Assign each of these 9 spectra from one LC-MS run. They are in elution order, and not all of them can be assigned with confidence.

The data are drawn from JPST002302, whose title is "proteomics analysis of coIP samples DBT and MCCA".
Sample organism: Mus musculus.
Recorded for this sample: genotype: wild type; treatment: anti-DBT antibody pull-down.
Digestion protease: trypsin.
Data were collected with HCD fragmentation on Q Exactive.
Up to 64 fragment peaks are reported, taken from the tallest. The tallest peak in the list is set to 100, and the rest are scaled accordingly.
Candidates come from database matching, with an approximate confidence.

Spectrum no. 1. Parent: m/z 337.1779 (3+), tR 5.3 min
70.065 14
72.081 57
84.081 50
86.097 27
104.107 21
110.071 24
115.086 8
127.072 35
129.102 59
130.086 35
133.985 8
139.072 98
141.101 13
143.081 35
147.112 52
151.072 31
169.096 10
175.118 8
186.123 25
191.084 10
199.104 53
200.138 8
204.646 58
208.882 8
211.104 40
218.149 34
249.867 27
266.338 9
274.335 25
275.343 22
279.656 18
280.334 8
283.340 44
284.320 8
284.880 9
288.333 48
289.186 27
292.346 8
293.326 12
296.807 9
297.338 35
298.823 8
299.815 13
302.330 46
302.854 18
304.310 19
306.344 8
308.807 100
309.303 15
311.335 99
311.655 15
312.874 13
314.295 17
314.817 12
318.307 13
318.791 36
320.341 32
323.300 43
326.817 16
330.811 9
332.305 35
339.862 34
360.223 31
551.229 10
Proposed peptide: SMK(cam)M(ox)VAAAK
How sure: very weak
Not ruled out: SM(ox)K(cam)MVAAAK (very weak)
Fragment assignments, taking the likeliest candidate:
70.065 14 "unknown"
72.081 57 "imm V"
84.081 50 "imm K-NH3"
86.097 27 "unknown"
104.107 21 "unknown"
110.071 24 "unknown"
115.086 8 "unknown"
127.072 35 "unknown"
129.102 59 "y1-H2O"
130.086 35 "y1-NH3"
133.985 8 "unknown"
139.072 98 "unknown"
141.101 13 "unknown"
143.081 35 "unknown"
147.112 52 "y1"
151.072 31 "unknown"
169.096 10 "unknown"
175.118 8 "unknown"
186.123 25 "unknown"
191.084 10 "a2"
199.104 53 "unknown"
200.138 8 "y2-H2O"
204.646 58 "unknown"
208.882 8 "unknown"
211.104 40 "unknown"
218.149 34 "y2"
249.867 27 "unknown"
266.338 9 "unknown"
274.335 25 "unknown"
275.343 22 "unknown"
279.656 18 "unknown"
280.334 8 "unknown"
283.340 44 "unknown"
284.320 8 "unknown"
284.880 9 "unknown"
288.333 48 "unknown"
289.186 27 "y3"
292.346 8 "unknown"
293.326 12 "unknown"
296.807 9 "unknown"
297.338 35 "unknown"
298.823 8 "unknown"
299.815 13 "unknown"
302.330 46 "unknown"
302.854 18 "unknown"
304.310 19 "unknown"
306.344 8 "unknown"
308.807 100 "unknown"
309.303 15 "unknown"
311.335 99 "unknown"
311.655 15 "unknown"
312.874 13 "unknown"
314.295 17 "unknown"
314.817 12 "unknown"
318.307 13 "unknown"
318.791 36 "unknown"
320.341 32 "unknown"
323.300 43 "unknown"
326.817 16 "unknown"
330.811 9 "unknown"
332.305 35 "unknown"
339.862 34 "unknown"
360.223 31 "y4"
551.229 10 "b4"

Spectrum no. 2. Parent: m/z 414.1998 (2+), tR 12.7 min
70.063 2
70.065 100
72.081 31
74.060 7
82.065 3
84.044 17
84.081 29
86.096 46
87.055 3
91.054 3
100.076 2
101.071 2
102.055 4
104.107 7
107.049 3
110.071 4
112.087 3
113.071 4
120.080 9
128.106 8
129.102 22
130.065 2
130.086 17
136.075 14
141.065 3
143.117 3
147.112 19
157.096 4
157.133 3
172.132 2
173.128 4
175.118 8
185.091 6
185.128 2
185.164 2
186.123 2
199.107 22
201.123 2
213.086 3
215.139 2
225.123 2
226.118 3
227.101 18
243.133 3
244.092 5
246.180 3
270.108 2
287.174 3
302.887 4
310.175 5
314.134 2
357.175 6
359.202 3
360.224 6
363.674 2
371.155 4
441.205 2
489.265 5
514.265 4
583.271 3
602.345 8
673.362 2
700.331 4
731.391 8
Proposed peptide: (+26)-TGEGFYK
How sure: moderate
Not ruled out: none in contention
Fragment assignments:
70.063 2 "unknown"
70.065 100 "unknown"
72.081 31 "unknown"
74.060 7 "imm T"
82.065 3 "unknown"
84.044 17 "imm E-H2O"
84.081 29 "imm K-NH3"
86.096 46 "unknown"
87.055 3 "unknown"
91.054 3 "unknown"
100.076 2 "a1"
101.071 2 "unknown"
102.055 4 "imm E"
104.107 7 "unknown"
107.049 3 "unknown"
110.071 4 "unknown"
112.087 3 "unknown"
113.071 4 "unknown"
120.080 9 "imm F"
128.106 8 "unknown"
129.102 22 "y1-H2O"
130.065 2 "unknown"
130.086 17 "y1-NH3"
136.075 14 "imm Y"
141.065 3 "unknown"
143.117 3 "unknown"
147.112 19 "y1"
157.096 4 "a2"
157.133 3 "unknown"
172.132 2 "unknown"
173.128 4 "unknown"
175.118 8 "unknown"
185.091 6 "b2"
185.128 2 "unknown"
185.164 2 "unknown"
186.123 2 "unknown"
199.107 22 "unknown"
201.123 2 "unknown"
213.086 3 "unknown"
215.139 2 "unknown"
225.123 2 "unknown"
226.118 3 "unknown"
227.101 18 "unknown"
243.133 3 "unknown"
244.092 5 "unknown"
246.180 3 "unknown"
270.108 2 "unknown"
287.174 3 "unknown"
302.887 4 "unknown"
310.175 5 "y2"
314.134 2 "b3"
357.175 6 "unknown"
359.202 3 "unknown"
360.224 6 "unknown"
363.674 2 "unknown"
371.155 4 "b4"
441.205 2 "unknown"
489.265 5 "unknown"
514.265 4 "y4"
583.271 3 "unknown"
602.345 8 "unknown"
673.362 2 "unknown"
700.331 4 "y6"
731.391 8 "unknown"

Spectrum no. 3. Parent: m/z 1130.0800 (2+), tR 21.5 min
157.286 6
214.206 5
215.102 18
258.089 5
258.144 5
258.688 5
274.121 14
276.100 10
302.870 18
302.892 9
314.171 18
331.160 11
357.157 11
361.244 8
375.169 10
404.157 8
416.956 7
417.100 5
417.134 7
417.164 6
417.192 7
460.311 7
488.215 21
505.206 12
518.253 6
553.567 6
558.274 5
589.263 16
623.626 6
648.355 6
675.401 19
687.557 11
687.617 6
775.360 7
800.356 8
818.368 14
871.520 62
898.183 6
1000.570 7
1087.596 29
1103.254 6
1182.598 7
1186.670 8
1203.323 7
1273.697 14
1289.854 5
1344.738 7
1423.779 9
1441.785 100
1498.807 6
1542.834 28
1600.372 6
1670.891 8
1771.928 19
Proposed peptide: none found

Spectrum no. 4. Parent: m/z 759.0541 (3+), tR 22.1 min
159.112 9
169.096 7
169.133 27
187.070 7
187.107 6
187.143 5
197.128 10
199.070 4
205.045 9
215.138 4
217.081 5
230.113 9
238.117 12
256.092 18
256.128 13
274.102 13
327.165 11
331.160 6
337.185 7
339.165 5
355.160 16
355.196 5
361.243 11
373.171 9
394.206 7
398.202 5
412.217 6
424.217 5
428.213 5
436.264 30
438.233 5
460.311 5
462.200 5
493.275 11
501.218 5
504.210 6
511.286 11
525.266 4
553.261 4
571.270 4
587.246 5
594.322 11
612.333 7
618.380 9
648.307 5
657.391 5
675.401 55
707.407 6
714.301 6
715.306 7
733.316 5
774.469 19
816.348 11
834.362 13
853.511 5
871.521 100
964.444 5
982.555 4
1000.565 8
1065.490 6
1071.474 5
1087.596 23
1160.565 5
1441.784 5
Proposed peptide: ADSVMTQTPASVSEPVGGTVTIK
How sure: moderate
Not ruled out: none in contention
Fragment assignments:
159.112 9 "SV-CO internal"
169.096 7 "PA internal"
169.133 27 "PV-CO internal"
187.070 7 "b2"
187.107 6 "SV internal"
187.143 5 "TI-CO internal"
197.128 10 "PV internal"
199.070 4 "SE-H2O internal"
205.045 9 "unknown"
215.138 4 "TI internal"
217.081 5 "SE internal"
230.113 9 "TQ internal"
238.117 12 "PAS-H2O internal"
256.092 18 "b3-H2O"
256.128 13 "PAS internal"
274.102 13 "b3"
327.165 11 "QTP internal"
331.160 6 "TQT internal"
337.185 7 "unknown"
339.165 5 "unknown"
355.160 16 "b4-H2O"
355.196 5 "PASV internal"
361.243 11 "y3"
373.171 9 "b4"
394.206 7 "unknown"
398.202 5 "QTPA internal"
412.217 6 "PVGGT internal"
424.217 5 "unknown"
428.213 5 "TQTP internal"
436.264 30 "y9++"
438.233 5 "unknown"
460.311 5 "y4"
462.200 5 "MTQT internal"
493.275 11 "unknown"
501.218 5 "unknown"
504.210 6 "b5"
511.286 11 "PVGGTV internal"
525.266 4 "unknown"
553.261 4 "unknown"
571.270 4 "PASVSE internal"
587.246 5 "b6-H2O"
594.322 11 "unknown"
612.333 7 "unknown"
618.380 9 "y6"
648.307 5 "unknown"
657.391 5 "y7-H2O"
675.401 55 "y7"
707.407 6 "unknown"
714.301 6 "unknown"
715.306 7 "b7-H2O"
733.316 5 "b7"
774.469 19 "y8"
816.348 11 "b8-H2O"
834.362 13 "b8"
853.511 5 "y9-H2O"
871.521 100 "y9"
964.444 5 "unknown"
982.555 4 "y10-H2O"
1000.565 8 "y10"
1065.490 6 "unknown"
1071.474 5 "b11-H2O"
1087.596 23 "y11"
1160.565 5 "unknown"
1441.784 5 "y15"

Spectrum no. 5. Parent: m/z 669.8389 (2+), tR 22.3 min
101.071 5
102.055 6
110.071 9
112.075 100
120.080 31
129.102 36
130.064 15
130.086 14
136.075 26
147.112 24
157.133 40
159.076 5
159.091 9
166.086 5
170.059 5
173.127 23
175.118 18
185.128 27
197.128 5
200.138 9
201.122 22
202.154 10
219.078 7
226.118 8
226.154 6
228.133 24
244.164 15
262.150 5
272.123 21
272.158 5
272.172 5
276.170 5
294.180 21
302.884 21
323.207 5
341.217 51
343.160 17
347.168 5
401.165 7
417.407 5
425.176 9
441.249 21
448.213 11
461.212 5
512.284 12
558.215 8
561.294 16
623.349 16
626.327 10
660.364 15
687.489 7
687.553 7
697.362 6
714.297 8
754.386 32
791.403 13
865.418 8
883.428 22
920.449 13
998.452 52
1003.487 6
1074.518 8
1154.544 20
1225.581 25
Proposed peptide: IAK(fo)DEGANAFFK
How sure: strong
Not ruled out: none in contention
Mass error: +1.3 ppm
Fragment assignments:
101.071 5 "unknown"
102.055 6 "imm E"
110.071 9 "unknown"
112.075 100 "unknown"
120.080 31 "imm F"
129.102 36 "y1-H2O"
130.064 15 "unknown"
130.086 14 "y1-NH3"
136.075 26 "unknown"
147.112 24 "y1"
157.133 40 "a2"
159.076 5 "unknown"
159.091 9 "unknown"
166.086 5 "unknown"
170.059 5 "unknown"
173.127 23 "unknown"
175.118 18 "unknown"
185.128 27 "b2"
197.128 5 "unknown"
200.138 9 "AK(fo)-CO internal"
201.122 22 "unknown"
202.154 10 "unknown"
219.078 7 "unknown"
226.118 8 "unknown"
226.154 6 "unknown"
228.133 24 "AK(fo) internal"
244.164 15 "unknown"
262.150 5 "unknown"
272.123 21 "K(fo)D internal"
272.158 5 "unknown"
272.172 5 "unknown"
276.170 5 "y2-H2O"
294.180 21 "y2"
302.884 21 "unknown"
323.207 5 "b3-H2O"
341.217 51 "b3"
343.160 17 "AK(fo)D internal"
347.168 5 "unknown"
401.165 7 "K(fo)DE internal"
417.407 5 "unknown"
425.176 9 "unknown"
441.249 21 "y3"
448.213 11 "unknown"
461.212 5 "unknown"
512.284 12 "y4"
558.215 8 "unknown"
561.294 16 "unknown"
623.349 16 "unknown"
626.327 10 "y5"
660.364 15 "unknown"
687.489 7 "unknown"
687.553 7 "unknown"
697.362 6 "y6"
714.297 8 "unknown"
754.386 32 "y7"
791.403 13 "unknown"
865.418 8 "y8-H2O"
883.428 22 "y8"
920.449 13 "unknown"
998.452 52 "y9"
1003.487 6 "unknown"
1074.518 8 "unknown"
1154.544 20 "y10"
1225.581 25 "y11"

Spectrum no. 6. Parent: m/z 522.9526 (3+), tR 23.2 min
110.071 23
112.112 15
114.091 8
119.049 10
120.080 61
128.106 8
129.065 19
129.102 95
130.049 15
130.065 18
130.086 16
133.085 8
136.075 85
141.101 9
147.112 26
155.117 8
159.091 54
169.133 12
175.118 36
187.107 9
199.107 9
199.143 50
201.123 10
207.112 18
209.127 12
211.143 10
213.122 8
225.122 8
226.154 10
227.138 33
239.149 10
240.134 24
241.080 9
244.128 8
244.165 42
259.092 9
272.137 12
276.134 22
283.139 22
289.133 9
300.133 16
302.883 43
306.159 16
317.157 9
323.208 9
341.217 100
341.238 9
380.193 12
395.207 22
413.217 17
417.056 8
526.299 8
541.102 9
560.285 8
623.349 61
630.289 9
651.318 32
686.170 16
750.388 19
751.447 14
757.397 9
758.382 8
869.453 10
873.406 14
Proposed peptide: (ac)-LAWFQQKPGQPPK
How sure: moderate
Not ruled out: none in contention
Fragment assignments:
110.071 23 "unknown"
112.112 15 "unknown"
114.091 8 "unknown"
119.049 10 "unknown"
120.080 61 "imm F"
128.106 8 "a1"
129.065 19 "unknown"
129.102 95 "y1-H2O"
130.049 15 "unknown"
130.065 18 "unknown"
130.086 16 "y1-NH3"
133.085 8 "unknown"
136.075 85 "unknown"
141.101 9 "unknown"
147.112 26 "y1"
155.117 8 "unknown"
159.091 54 "imm W"
169.133 12 "unknown"
175.118 36 "unknown"
187.107 9 "unknown"
199.107 9 "unknown"
199.143 50 "a2"
201.123 10 "unknown"
207.112 18 "unknown"
209.127 12 "b2-H2O"
211.143 10 "unknown"
213.122 8 "unknown"
225.122 8 "unknown"
226.154 10 "y2-H2O"
227.138 33 "b2"
239.149 10 "unknown"
240.134 24 "unknown"
241.080 9 "unknown"
244.128 8 "unknown"
244.165 42 "y2"
259.092 9 "unknown"
272.137 12 "unknown"
276.134 22 "unknown"
283.139 22 "PGQ internal"
289.133 9 "unknown"
300.133 16 "unknown"
302.883 43 "unknown"
306.159 16 "unknown"
317.157 9 "unknown"
323.208 9 "y3-H2O"
341.217 100 "y3"
341.238 9 "unknown"
380.193 12 "PGQP internal"
395.207 22 "b3-H2O"
413.217 17 "b3"
417.056 8 "unknown"
526.299 8 "y5"
541.102 9 "unknown"
560.285 8 "b4"
623.349 61 "y6"
630.289 9 "unknown"
651.318 32 "unknown"
686.170 16 "unknown"
750.388 19 "unknown"
751.447 14 "y7"
757.397 9 "unknown"
758.382 8 "unknown"
869.453 10 "unknown"
873.406 14 "unknown"

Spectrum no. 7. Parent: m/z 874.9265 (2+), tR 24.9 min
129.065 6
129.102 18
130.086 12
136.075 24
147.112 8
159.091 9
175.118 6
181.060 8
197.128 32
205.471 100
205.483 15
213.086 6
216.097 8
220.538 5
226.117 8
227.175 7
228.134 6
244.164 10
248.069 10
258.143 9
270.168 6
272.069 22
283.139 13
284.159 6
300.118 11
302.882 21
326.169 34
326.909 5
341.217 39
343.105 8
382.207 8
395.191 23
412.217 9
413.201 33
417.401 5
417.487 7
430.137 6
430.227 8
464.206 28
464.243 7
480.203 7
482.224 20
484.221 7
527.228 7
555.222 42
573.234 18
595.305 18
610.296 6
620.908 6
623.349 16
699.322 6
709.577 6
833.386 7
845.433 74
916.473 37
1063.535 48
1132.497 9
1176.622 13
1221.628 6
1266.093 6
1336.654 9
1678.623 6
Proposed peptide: (+26)-LGESC(cam)IFAPANVTSEK
How sure: strong
Not ruled out: none in contention
Mass error: -3.8 ppm
Fragment assignments:
129.065 6 "unknown"
129.102 18 "y1-H2O"
130.086 12 "y1-NH3"
136.075 24 "unknown"
147.112 8 "y1"
159.091 9 "unknown"
175.118 6 "unknown"
181.060 8 "unknown"
197.128 32 "b2"
205.471 100 "unknown"
205.483 15 "unknown"
213.086 6 "unknown"
216.097 8 "unknown"
220.538 5 "unknown"
226.117 8 "unknown"
227.175 7 "unknown"
228.134 6 "unknown"
244.164 10 "unknown"
248.069 10 "SC(cam) internal"
258.143 9 "y2-H2O"
270.168 6 "unknown"
272.069 22 "unknown"
283.139 13 "PAN internal"
284.159 6 "unknown"
300.118 11 "unknown"
302.882 21 "unknown"
326.169 34 "b3"
326.909 5 "unknown"
341.217 39 "unknown"
343.105 8 "unknown"
382.207 8 "PANV internal"
395.191 23 "b4-H2O"
412.217 9 "unknown"
413.201 33 "b4"
417.401 5 "unknown"
417.487 7 "unknown"
430.137 6 "unknown"
430.227 8 "unknown"
464.206 28 "unknown"
464.243 7 "unknown"
480.203 7 "unknown"
482.224 20 "unknown"
484.221 7 "unknown"
527.228 7 "unknown"
555.222 42 "b5-H2O"
573.234 18 "b5"
595.305 18 "unknown"
610.296 6 "unknown"
620.908 6 "unknown"
623.349 16 "unknown"
699.322 6 "unknown"
709.577 6 "unknown"
833.386 7 "b7"
845.433 74 "y8"
916.473 37 "y9"
1063.535 48 "y10"
1132.497 9 "unknown"
1176.622 13 "y11"
1221.628 6 "unknown"
1266.093 6 "unknown"
1336.654 9 "y12"
1678.623 6 "unknown"

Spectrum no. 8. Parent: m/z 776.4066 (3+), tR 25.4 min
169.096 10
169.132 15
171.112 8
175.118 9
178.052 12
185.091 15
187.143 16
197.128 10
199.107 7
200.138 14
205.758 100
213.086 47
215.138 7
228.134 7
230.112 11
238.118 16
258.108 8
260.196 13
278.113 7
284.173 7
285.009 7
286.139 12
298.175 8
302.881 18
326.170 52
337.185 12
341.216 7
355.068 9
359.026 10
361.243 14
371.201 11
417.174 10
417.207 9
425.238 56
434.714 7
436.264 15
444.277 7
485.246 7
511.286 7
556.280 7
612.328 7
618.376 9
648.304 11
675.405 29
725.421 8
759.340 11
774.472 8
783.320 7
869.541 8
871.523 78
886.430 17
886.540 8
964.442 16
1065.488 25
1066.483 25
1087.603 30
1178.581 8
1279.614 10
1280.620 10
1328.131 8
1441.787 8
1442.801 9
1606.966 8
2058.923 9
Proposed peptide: (+26)-ADIVMTQTPASVSEPVGGTVTIK
How sure: strong
Not ruled out: none in contention
Mass error: -4.7 ppm
Fragment assignments:
169.096 10 "PA internal"
169.132 15 "PV-CO internal"
171.112 8 "TP-CO internal"
175.118 9 "unknown"
178.052 12 "unknown"
185.091 15 "a2"
187.143 16 "TI-CO internal"
197.128 10 "PV internal"
199.107 7 "TP internal"
200.138 14 "unknown"
205.758 100 "unknown"
213.086 47 "b2"
215.138 7 "TI internal"
228.134 7 "unknown"
230.112 11 "TQ internal"
238.118 16 "unknown"
258.108 8 "unknown"
260.196 13 "y2"
278.113 7 "unknown"
284.173 7 "unknown"
285.009 7 "unknown"
286.139 12 "unknown"
298.175 8 "a3"
302.881 18 "unknown"
326.170 52 "b3"
337.185 12 "unknown"
341.216 7 "unknown"
355.068 9 "unknown"
359.026 10 "unknown"
361.243 14 "y3"
371.201 11 "unknown"
417.174 10 "unknown"
417.207 9 "unknown"
425.238 56 "b4"
434.714 7 "unknown"
436.264 15 "y9++"
444.277 7 "unknown"
485.246 7 "unknown"
511.286 7 "PVGGTV internal"
556.280 7 "b5"
612.328 7 "unknown"
618.376 9 "y6"
648.304 11 "unknown"
675.405 29 "y7"
725.421 8 "unknown"
759.340 11 "unknown"
774.472 8 "y8"
783.320 7 "unknown"
869.541 8 "unknown"
871.523 78 "y9"
886.430 17 "b8"
886.540 8 "unknown"
964.442 16 "unknown"
1065.488 25 "unknown"
1066.483 25 "unknown"
1087.603 30 "y11"
1178.581 8 "unknown"
1279.614 10 "unknown"
1280.620 10 "unknown"
1328.131 8 "unknown"
1441.787 8 "y15"
1442.801 9 "y15 13C"
1606.966 8 "unknown"
2058.923 9 "unknown"

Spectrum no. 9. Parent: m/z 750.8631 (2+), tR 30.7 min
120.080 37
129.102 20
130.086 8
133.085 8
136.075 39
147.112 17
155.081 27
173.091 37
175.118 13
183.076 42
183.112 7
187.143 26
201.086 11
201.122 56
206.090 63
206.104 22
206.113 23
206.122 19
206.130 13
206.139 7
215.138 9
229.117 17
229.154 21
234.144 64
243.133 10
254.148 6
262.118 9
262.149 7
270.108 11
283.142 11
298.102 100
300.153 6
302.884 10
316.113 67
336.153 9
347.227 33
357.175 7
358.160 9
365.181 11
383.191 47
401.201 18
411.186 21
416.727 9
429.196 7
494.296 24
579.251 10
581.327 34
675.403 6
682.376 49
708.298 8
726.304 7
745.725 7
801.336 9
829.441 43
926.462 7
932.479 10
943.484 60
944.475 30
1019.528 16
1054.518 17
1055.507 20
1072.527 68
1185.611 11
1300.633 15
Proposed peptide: EADIQ(deam)NFTSFISK
How sure: moderate
Not ruled out: EADIQN(deam)FTSFISK (very weak)
Fragment assignments, taking the likeliest candidate:
120.080 37 "imm F"
129.102 20 "y1-H2O"
130.086 8 "y1-NH3"
133.085 8 "unknown"
136.075 39 "unknown"
147.112 17 "y1"
155.081 27 "unknown"
173.091 37 "a2"
175.118 13 "unknown"
183.076 42 "b2-H2O"
183.112 7 "IS-H2O internal"
187.143 26 "unknown"
201.086 11 "b2"
201.122 56 "IS internal"
206.090 63 "unknown"
206.104 22 "unknown"
206.113 23 "unknown"
206.122 19 "unknown"
206.130 13 "unknown"
206.139 7 "unknown"
215.138 9 "IQ(deam)-CO internal"
229.117 17 "DI internal"
229.154 21 "unknown"
234.144 64 "y2"
243.133 10 "IQ(deam) internal"
254.148 6 "unknown"
262.118 9 "NF internal"
262.149 7 "unknown"
270.108 11 "unknown"
283.142 11 "unknown"
298.102 100 "b3-H2O"
300.153 6 "ADI internal"
302.884 10 "unknown"
316.113 67 "b3"
336.153 9 "FTS internal"
347.227 33 "y3"
357.175 7 "IQ(deam)N internal"
358.160 9 "DIQ(deam) internal"
365.181 11 "unknown"
383.191 47 "unknown"
401.201 18 "a4"
411.186 21 "b4-H2O"
416.727 9 "unknown"
429.196 7 "b4"
494.296 24 "y4"
579.251 10 "unknown"
581.327 34 "y5"
675.403 6 "unknown"
682.376 49 "y6"
708.298 8 "unknown"
726.304 7 "unknown"
745.725 7 "unknown"
801.336 9 "b7-H2O"
829.441 43 "y7"
926.462 7 "y8-NH3"
932.479 10 "unknown"
943.484 60 "y8"
944.475 30 "unknown"
1019.528 16 "unknown"
1054.518 17 "y9-H2O"
1055.507 20 "y9-NH3"
1072.527 68 "y9"
1185.611 11 "y10"
1300.633 15 "y11"